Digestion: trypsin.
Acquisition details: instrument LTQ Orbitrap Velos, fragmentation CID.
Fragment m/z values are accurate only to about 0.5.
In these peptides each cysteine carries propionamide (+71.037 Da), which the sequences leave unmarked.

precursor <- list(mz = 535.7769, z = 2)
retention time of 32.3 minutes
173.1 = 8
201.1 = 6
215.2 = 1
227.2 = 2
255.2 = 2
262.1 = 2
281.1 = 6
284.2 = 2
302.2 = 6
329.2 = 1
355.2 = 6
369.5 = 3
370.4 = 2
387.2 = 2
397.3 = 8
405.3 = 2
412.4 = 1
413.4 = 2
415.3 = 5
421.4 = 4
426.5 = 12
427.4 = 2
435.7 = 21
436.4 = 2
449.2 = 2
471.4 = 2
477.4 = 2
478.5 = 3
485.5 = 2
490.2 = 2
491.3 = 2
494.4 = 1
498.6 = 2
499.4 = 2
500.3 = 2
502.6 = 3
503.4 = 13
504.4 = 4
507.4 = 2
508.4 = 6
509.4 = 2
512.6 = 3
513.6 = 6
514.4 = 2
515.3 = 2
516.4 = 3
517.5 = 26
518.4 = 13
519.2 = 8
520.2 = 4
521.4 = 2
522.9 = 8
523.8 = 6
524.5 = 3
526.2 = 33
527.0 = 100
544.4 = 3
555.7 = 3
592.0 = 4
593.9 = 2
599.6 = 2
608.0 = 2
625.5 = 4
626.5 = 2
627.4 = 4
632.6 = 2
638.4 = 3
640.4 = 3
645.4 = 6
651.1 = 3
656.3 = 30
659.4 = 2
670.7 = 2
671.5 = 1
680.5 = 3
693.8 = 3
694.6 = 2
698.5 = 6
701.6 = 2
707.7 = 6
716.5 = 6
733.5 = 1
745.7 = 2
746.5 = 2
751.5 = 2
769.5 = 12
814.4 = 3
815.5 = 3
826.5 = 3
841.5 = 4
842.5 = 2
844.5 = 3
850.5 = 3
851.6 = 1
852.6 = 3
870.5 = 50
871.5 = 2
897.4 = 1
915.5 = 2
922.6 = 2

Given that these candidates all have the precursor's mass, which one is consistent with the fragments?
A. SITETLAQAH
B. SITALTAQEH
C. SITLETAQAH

C; SITLETAQAH.

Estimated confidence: 0.99
Explained peaks:
y3 355.2
y4 426.5
y6 656.3
y7 769.5
y8 870.5
y8++ 435.7
b3 302.2
b4 415.3
b5 544.4
b6 645.4
b7 716.5
b8 844.5
b9 915.5
y6-H2O 638.4
b3-H2O 284.2
b4-H2O 397.3
b6-H2O 627.4
b7-H2O 698.5
b8-H2O 826.5
a2 173.1
p-H2O++ 527.0
y4 isotope 427.4
y8 isotope 871.5